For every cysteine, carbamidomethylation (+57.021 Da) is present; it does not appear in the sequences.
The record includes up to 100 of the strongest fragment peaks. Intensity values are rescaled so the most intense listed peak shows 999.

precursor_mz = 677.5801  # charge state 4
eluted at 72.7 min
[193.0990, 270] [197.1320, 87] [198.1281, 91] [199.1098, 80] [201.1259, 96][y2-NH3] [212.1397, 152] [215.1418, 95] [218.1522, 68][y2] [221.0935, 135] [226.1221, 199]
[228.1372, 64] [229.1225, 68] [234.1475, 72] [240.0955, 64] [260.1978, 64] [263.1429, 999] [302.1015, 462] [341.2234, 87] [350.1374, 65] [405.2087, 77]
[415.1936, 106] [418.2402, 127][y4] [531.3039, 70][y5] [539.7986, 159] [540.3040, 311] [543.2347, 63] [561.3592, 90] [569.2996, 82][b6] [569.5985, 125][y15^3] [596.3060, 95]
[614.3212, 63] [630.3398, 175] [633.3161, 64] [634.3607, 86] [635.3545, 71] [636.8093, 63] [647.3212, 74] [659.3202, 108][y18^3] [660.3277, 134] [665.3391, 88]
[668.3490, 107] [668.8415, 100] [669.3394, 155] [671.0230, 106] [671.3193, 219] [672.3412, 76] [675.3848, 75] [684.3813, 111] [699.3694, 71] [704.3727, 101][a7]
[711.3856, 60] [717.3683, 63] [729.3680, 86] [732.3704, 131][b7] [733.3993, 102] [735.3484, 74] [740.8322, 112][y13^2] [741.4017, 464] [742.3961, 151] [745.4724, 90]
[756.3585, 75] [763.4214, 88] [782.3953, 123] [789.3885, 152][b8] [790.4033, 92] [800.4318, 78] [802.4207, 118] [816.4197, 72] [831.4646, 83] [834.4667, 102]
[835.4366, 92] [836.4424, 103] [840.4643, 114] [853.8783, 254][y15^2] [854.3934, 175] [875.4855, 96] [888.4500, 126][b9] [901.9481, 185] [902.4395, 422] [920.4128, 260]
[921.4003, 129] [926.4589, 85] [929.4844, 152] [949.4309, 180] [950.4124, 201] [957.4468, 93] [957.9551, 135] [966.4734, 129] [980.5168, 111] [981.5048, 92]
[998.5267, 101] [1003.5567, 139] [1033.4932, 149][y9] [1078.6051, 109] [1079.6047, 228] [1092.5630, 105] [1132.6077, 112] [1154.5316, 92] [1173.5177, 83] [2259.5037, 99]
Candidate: SPDVGLYGVIPECGETYHSDLAEAK
How sure: probable
Mods: only the fixed ones
Molecular formula: C118H179N29O42S
Mass error: +15.9 ppm
Bonds covered: 10 of 24
Protein: Ras GTPase-activating-like protein IQGAP1 (IQGAP1, P46940)
Position in protein: 648-672
Species: Homo sapiens
Neutral mass: 2706.291 Da

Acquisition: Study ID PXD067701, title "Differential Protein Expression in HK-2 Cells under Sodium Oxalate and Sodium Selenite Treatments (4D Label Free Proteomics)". Origin (species): Homo sapiens. The digestion used trypsin. Data were collected with HCD fragmentation on Q Exactive.